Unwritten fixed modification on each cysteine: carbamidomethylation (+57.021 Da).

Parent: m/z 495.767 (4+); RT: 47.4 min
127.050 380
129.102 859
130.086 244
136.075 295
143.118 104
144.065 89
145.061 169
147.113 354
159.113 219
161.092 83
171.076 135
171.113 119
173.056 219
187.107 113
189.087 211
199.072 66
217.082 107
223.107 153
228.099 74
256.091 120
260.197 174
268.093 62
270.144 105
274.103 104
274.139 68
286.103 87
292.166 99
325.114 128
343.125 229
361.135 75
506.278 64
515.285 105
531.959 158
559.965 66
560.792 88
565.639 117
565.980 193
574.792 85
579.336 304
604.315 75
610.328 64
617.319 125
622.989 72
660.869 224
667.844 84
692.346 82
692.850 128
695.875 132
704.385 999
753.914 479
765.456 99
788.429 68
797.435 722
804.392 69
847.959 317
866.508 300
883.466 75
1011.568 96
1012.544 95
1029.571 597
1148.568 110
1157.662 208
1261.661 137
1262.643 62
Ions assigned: 704.385 y11++, 129.102 y1-H2O, 797.435 y13++, 1029.571 y8, 753.914 y12++, 147.113 y1, 847.959 y14++, 579.336 y9++, 866.508 y7, 136.075 Imm-Y, 130.086 y1-NH3, 660.869 y10++, 173.056 internal GD, 159.113 internal SV-CO, 189.087 internal TS, 1157.662 y9, 260.197 y2, 145.061 internal GD-CO, 531.959 y13+++, 171.076 internal TS-H2O, 695.875 y11-NH3++, 256.091 internal GDT-H2O, 171.113 b2, 565.639 y14+++, 187.107 internal SV, 217.082 internal DT, 515.285 y8++, 274.103 internal GDT, 143.118 a2, 765.456 y6, 292.166 internal YK, 1011.568 y8-H2O, 1012.544 y8-NH3, 161.092 internal TS-CO, 361.135 internal GDTS, 622.989 y16+++, 274.139 internal SVS, 788.429 y13-H2O++, 199.072 internal DT-H2O, 506.278 y8-H2O++
Candidates:
1. IGDTSVSYKYTSRYVLK (0.99)
Mods: none
Molecular formula: C90H142N22O28
Backbone bonds with an ion: 13 of 16
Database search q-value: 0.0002
Protein match: Lamin-B1 (LMNB1, P20700)
Taxon: Homo sapiens
Precursor neutral mass: 1979.039 Da
Residues whose order the peaks leave open: S12-V15

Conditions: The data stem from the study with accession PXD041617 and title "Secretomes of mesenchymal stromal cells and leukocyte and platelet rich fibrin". Taxon: Homo sapiens. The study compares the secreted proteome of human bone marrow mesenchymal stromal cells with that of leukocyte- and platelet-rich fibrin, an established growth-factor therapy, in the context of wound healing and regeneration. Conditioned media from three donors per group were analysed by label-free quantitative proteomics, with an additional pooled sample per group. Sample conditions: material: L-PRF conditioned medium; extract: conditioned medium, 3 kDa ultrafiltration. The protease used was trypsin. The instrument in this experiment was LTQ Orbitrap Elite; ions were fragmented by HCD.